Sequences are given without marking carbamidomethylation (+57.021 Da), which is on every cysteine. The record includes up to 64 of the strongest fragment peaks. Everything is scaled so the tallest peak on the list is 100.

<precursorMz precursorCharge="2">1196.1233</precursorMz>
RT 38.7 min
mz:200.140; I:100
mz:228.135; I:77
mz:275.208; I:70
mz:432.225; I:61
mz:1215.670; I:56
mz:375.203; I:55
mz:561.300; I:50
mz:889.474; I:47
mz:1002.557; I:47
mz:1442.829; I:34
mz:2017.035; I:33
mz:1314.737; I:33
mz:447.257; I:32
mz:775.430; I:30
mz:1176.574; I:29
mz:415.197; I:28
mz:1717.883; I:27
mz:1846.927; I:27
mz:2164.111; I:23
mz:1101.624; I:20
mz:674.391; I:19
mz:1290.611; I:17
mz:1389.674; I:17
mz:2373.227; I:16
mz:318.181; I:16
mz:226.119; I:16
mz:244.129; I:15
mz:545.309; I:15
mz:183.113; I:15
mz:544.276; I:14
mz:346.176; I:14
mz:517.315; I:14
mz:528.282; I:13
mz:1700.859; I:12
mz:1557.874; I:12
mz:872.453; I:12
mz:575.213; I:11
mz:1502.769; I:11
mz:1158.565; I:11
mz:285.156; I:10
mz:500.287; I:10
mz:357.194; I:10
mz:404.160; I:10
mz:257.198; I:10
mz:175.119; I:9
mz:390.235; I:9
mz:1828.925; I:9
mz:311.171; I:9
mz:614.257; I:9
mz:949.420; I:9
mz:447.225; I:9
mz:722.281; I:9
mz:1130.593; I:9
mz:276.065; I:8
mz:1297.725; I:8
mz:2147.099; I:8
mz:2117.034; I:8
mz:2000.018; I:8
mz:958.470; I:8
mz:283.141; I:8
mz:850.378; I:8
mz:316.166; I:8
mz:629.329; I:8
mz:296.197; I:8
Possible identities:
1. NLFGIECDKVNVLNTLNGDKK: very strong, 99%
Formula: C103H171N29O34S | Calculated monoisotopic mass: 2390.2264 Da | Error: +2.4 ppm | Intensity explained: 82% | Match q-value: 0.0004 | Protein match: 60S ribosomal protein L23 (PF3D7_1323400, Q8IE82) | Taxon: Plasmodium falciparum | Measured neutral mass: 2390.232 Da
Marked peaks: y2+ = 275.208; y3+ = 390.235; y4+ = 447.257; y5+ = 561.300; y7+ = 775.430; y8+ = 889.474; y9+ = 1002.557; y10+ = 1101.624; y11+ = 1215.670; y12+ = 1314.737; y13+ = 1442.829; y14+ = 1557.874; y16+ = 1846.927; y18+ = 2017.035; y19+ = 2164.111; b2+ = 228.135; b3+ = 375.203; b4+ = 432.225; b5+ = 545.309; b10+ = 1176.574; b11+ = 1290.611; b12+ = 1389.674; b13+ = 1502.769; b19+ = 2117.034; y2-H2O+ = 257.198; y5-NH3+ = 544.276; y8-NH3+ = 872.453; y16-H2O+ = 1828.925; y18-NH3+ = 2000.018; y19-NH3+ = 2147.099; y20-NH3++ = 1130.593; b3-H2O+ = 357.194; b4-NH3+ = 415.197; b5-NH3+ = 528.282; b10-H2O+ = 1158.565; a2+ = 200.140; a5+ = 517.315; int. DK = 244.129; int. CD = 276.065; int. LNG = 285.156; int. LFG = 318.181; int. CDK = 404.160; int. FGIE = 447.225

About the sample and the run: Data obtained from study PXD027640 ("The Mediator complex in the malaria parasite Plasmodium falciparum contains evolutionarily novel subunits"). Species sampled: Plasmodium falciparum 3D7. Experimental condition: strain: 3D7; genotype: PfMed31 HA-tagged; treatment: bait: PfMed31-HA. Enzymatic digestion was performed using trypsin. The mass spectrometer was Q Exactive.